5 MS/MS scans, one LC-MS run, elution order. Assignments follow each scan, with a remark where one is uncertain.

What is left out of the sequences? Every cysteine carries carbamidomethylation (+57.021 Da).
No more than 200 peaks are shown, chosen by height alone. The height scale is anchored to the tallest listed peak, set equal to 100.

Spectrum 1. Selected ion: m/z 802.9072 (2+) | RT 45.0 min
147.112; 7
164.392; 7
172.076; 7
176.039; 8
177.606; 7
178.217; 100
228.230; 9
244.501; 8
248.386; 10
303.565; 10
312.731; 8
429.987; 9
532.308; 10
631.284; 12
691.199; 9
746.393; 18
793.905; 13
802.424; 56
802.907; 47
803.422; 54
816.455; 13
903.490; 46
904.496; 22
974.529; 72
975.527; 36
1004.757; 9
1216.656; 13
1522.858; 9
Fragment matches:
147.11,y1
532.31,y5
816.46,y8
903.49,y9
974.53,y10
1216.66,y11
631.28,b5
793.91,parent-H2O++
802.91,parent++
904.50,y9 M+1
975.53,y10 M+1
Leading candidate: MGEAK[GG]ASGNLGNTLK (highly likely)
Formula: C65H113N21O24S; Cleavages seen: 6 of 14; From protein: G-protein-signaling modulator 1 (GPSM1, Q86YR5); Protein positions: 103-117

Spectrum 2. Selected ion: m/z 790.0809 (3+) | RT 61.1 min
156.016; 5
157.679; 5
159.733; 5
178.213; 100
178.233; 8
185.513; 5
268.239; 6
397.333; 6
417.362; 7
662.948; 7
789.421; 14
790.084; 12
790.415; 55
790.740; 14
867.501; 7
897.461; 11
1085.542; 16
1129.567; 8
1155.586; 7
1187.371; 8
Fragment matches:
1085.54,y10
1155.59,b9
790.08,parent+++
Leading candidate: YGLK[GG]HLAEEKPDGLINEATR (about even); YGLKHLAEEK[GG]PDGLINEATR (less likely)
The doubt is over which residue is modified.

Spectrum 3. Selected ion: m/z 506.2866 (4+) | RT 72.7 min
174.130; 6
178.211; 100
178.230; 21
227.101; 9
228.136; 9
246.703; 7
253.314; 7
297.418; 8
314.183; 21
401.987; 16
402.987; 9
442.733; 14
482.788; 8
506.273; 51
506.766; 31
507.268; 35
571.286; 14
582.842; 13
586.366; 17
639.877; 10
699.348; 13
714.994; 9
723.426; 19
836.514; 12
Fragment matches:
586.37,y5
723.43,y6
836.51,y7
482.79,y8++
582.84,y10++
639.88,y11++
Leading candidate: K[GG]WTTLNSLQLHGLQLR (highly likely)
Formula: C90H148N28O25; Cleavages seen: 6 of 15; From protein: RNA cytosine C(5)-methyltransferase NSUN2 (NSUN2, Q08J23); Protein positions: 286-301

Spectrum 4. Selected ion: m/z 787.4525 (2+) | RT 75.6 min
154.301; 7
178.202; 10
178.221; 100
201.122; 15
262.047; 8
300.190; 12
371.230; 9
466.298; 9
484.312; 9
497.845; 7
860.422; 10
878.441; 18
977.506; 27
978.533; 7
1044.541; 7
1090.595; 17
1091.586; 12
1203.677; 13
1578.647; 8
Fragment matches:
878.44,y6
977.51,y7
1090.60,y8
1203.68,y9
201.12,b2
300.19,b3
371.23,b4
484.31,b5
860.42,y6-H2O
466.30,b5-H2O
Leading candidate: SLVALLVETQMK[GG]K (highly likely)
Formula: C69H124N18O21S; Cleavages seen: 6 of 12

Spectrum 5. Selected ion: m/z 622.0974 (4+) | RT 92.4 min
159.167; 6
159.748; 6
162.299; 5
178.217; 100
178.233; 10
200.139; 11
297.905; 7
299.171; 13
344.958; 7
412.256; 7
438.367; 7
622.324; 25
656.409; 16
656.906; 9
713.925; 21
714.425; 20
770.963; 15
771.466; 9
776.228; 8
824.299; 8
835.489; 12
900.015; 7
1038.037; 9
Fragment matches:
656.41,y11++
713.93,y12++
299.17,b3
412.26,b4
200.14,a2
656.91,y11++ M+1
714.43,y12++ M+1
Leading candidate: NLALFEEELDIRPK[GG]VSSLLGK (about even); NLALFEEELDIRPKVSSLLGK[GG] (less likely)
The doubt is over which residue is modified.

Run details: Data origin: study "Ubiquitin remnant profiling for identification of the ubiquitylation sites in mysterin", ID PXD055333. Species: Homo sapiens. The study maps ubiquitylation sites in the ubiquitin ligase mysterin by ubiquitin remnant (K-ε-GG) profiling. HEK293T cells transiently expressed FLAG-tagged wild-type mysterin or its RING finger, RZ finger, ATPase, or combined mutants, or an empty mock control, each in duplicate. Sample conditions: strain: HEK293T; material: cells; genotype: mysterin ATPase mutant (K2426A/K2775A) overexpression; extract: K-ε-GG ubiquitin remnant peptide enrichment. Protein cleavage by trypsin. Mass spectrometer: Orbitrap Fusion Lumos. Fragmentation method: HCD.